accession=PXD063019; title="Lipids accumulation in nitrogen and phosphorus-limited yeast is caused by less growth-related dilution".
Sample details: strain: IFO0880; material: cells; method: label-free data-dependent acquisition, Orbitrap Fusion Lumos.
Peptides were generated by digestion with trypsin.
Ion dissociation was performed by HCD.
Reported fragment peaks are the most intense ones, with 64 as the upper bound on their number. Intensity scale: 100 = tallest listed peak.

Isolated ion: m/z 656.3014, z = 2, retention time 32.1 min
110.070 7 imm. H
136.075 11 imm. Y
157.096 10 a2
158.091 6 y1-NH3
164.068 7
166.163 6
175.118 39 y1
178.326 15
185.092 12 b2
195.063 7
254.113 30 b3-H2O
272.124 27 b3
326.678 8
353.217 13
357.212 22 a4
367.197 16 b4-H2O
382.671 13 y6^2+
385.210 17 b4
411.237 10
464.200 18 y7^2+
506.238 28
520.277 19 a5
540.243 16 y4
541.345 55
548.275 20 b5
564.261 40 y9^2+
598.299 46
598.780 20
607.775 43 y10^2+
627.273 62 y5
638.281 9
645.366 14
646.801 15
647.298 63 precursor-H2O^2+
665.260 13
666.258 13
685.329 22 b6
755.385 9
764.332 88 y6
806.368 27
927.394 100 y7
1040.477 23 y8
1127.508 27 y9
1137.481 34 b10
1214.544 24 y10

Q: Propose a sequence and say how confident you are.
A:
1) PSSIYHSSYDR, firm

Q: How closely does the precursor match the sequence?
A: The theoretical value, m/z 656.3018, yields a relative error of -0.7 ppm.

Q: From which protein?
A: DNA damage-binding protein CMR1 (FGENESH: predicted gene_7.409, A0A0K3CGR6, Rhodotorula toruloides), residues 1308 to 1318; the same sequence is also encoded elsewhere (other genes: 2).

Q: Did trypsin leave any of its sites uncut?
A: None were missed.